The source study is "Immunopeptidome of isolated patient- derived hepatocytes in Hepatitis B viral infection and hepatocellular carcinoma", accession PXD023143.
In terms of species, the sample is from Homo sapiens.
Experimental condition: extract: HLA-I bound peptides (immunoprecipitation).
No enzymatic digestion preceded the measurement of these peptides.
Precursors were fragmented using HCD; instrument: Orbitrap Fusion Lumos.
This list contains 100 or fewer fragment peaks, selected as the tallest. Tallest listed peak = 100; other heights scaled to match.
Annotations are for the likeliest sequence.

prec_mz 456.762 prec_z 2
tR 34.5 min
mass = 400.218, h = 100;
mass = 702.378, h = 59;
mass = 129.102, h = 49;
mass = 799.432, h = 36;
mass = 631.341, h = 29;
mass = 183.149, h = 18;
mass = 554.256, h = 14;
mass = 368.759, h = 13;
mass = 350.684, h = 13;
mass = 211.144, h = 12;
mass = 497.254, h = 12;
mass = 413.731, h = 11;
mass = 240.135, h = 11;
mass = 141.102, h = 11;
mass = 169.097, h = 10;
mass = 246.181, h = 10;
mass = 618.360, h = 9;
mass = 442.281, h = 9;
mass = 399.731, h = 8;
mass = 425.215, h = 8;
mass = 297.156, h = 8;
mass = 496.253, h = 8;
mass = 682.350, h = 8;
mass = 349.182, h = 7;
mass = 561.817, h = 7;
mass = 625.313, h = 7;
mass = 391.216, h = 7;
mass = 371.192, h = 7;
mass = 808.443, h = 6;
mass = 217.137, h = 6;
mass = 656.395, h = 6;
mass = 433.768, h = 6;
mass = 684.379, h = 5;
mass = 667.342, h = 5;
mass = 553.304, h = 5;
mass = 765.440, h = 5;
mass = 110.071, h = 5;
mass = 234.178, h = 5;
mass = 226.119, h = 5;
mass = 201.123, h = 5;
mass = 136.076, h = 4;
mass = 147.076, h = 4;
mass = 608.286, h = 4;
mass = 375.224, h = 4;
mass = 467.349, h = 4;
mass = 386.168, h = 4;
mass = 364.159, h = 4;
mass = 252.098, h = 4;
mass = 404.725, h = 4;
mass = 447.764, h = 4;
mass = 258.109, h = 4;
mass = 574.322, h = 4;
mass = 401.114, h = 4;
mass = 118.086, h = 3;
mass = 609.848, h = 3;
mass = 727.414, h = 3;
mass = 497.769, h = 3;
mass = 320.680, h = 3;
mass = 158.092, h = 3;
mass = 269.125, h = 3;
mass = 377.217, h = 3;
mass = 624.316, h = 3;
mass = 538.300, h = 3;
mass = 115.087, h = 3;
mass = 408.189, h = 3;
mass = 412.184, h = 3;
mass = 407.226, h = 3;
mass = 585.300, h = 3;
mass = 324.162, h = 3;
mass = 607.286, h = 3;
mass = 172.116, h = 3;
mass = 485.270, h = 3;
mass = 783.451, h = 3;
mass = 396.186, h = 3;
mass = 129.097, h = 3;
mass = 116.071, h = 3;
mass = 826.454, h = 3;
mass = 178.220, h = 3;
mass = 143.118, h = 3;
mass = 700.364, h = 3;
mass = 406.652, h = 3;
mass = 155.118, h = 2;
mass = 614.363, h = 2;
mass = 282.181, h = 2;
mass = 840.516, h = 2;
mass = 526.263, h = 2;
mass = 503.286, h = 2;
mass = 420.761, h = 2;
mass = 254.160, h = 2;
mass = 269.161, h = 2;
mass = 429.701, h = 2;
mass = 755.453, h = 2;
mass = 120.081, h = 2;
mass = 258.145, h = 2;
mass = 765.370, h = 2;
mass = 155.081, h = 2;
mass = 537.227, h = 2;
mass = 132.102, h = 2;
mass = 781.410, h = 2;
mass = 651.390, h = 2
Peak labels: y(1) (118.086) | y(2) (246.181) | y(3) (375.224) | y(4) (503.286) | y(5) (574.322) | y(6) (631.341) | y(7) (702.378) | y(8) (799.432) | y(8)++ (400.218) | b(2) (211.144) | b(3) (282.181) | b(6) (538.300) | b(7) (667.342) | y(4)-H2O (485.270) | y(8)-H2O++ (391.216) | a(2) (183.149) | int. PA-CO (141.102) | int. PA (169.097) | int. PAG (226.119) | int. EK-H2O (240.135) | int. QE (258.109) | int. EK (258.145) | int. PAGA (297.156) | int. GAQE (386.168) | int. PAGAQ (425.215) | int. PAGAQE (554.256)
Ranked matches:
1) LPAGAQEKV, probability 99%
Modifications: none
Monoisotopic mass: 911.5076 Da
Share of listed intensity explained: 50%
Backbone bonds with an ion: 8 of 8
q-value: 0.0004
From protein: Perilipin-5 (PLIN5, Q00G26)